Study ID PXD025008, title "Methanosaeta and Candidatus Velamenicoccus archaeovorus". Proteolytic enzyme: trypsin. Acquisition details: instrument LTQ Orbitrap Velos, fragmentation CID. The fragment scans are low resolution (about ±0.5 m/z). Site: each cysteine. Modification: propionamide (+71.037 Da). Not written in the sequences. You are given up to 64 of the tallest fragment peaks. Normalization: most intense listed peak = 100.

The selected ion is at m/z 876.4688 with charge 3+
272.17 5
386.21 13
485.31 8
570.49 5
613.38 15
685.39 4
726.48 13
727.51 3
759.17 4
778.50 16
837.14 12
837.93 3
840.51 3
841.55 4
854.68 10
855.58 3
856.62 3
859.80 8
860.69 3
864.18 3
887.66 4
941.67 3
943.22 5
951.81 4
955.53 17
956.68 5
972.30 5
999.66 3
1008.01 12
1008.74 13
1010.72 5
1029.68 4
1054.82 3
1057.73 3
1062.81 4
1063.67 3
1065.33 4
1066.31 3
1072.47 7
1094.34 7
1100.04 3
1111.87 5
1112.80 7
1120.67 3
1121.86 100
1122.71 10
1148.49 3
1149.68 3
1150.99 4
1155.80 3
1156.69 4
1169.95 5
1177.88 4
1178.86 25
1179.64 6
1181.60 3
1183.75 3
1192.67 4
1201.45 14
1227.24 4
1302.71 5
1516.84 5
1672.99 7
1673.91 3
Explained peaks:
m/z 272.17: y2 +PR
m/z 386.21: y3 +N
m/z 485.31: y4 +V
m/z 613.38: y5 +Q
m/z 726.48: y6 +L
m/z 854.68: y7 +Q
m/z 955.53: y8 +T
m/z 972.30: y17^2+
m/z 1029.68: y18^2+ +D
m/z 1094.34: y19^2+ +E
m/z 1201.45: y21^2+ +TI
m/z 570.49: b5
m/z 685.39: b6 +D
m/z 1010.72: b9 +PVE
m/z 1302.71: b11 +YE
m/z 1516.84: b13 +LT
m/z 759.17: b13^2+
m/z 1672.99: b15 +GV
m/z 837.14: b15^2+
m/z 887.66: b16^2+ +T
m/z 1008.01: b18^2+ +QL
m/z 1121.86: b20^2+ +QV
m/z 1178.86: b21^2+ +N
m/z 1227.24: b22^2+ +P
m/z 778.50: b14-H2O^2+
m/z 1112.80: b20-H2O^2+
m/z 727.51: y6 isotope
m/z 855.58: y7 isotope
m/z 956.68: y8 isotope
m/z 1673.91: b15 isotope
Peptide call: IITIEDPVEYELTGVTQLQVNPR
Probability: 99%
Mods: none
Explained intensity: 70%
Bonds covered: 15 of 22
Residues whose order the peaks leave open: T3-I4, P7-E9, Y10-E11, L12-T13, G14-V15